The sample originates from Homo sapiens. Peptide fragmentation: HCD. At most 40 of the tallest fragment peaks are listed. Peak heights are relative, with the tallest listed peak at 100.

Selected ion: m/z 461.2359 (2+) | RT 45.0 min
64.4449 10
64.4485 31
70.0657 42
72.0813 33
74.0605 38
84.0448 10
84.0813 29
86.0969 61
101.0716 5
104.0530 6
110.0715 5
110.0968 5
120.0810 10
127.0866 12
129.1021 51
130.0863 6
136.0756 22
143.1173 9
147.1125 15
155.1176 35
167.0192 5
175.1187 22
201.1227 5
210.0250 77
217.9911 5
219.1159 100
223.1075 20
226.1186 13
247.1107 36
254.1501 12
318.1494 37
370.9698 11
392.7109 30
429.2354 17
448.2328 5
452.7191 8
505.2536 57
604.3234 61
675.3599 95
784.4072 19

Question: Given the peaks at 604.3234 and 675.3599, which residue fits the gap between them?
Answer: Taking the difference yields 71.0365, in agreement with alanine (A), residue mass 71.0371.

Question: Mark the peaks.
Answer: 175.1187 y1+ +R | 448.2328 y3+ +IC(cam) | 505.2536 y4+ +G | 604.3234 y5+ +V | 675.3599 y6+ +A | 247.1107 b2+ +M(ox)V | 318.1494 b3+ +A | 254.1501 b3-CH4SO+ | 219.1159 a2+ | 429.2354 precursor-CH4SO++ | 452.7191 precursor-NH3++ | 72.0813 immonium V | 86.0969 immonium L/I | 104.0530 immonium M

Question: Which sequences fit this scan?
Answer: M(ox)VAVGIC(cam)R (prob. 0.99)

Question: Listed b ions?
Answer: b2 and b3.